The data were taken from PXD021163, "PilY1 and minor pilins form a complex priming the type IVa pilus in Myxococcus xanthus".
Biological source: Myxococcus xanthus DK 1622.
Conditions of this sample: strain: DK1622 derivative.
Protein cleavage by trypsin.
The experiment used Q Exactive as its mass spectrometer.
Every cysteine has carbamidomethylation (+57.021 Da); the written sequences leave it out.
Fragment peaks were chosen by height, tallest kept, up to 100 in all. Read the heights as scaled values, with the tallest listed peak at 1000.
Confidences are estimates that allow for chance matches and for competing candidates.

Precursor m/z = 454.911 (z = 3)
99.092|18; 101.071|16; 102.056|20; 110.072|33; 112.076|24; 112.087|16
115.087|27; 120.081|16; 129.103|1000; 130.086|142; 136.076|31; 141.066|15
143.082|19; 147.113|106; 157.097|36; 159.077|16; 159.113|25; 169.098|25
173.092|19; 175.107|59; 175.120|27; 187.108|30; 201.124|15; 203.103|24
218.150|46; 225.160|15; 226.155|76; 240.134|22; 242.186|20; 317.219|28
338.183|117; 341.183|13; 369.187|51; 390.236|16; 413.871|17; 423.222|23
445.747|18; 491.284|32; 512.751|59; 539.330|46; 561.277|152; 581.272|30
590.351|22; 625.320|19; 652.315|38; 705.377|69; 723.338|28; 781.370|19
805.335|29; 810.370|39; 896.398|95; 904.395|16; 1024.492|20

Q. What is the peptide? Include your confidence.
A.
1) LKPKDEGYDVAK | 90%

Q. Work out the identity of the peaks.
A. 102.056 [imm. E], 129.103 [y1-H2O+], 130.086 [y1-NH3+], 136.076 [imm. Y], 147.113 [y1+], 159.113 [y3++], 201.124 [y2-NH3+], 218.150 [y2+], 225.160 [b2-NH3+], 242.186 [b2+], 317.219 [y3+], 341.183 [PKD internal], 512.751 [y9++], 561.277 [y10++], 625.320 [y11++], 781.370 [y7+], 896.398 [y8+], 1024.492 [y9+]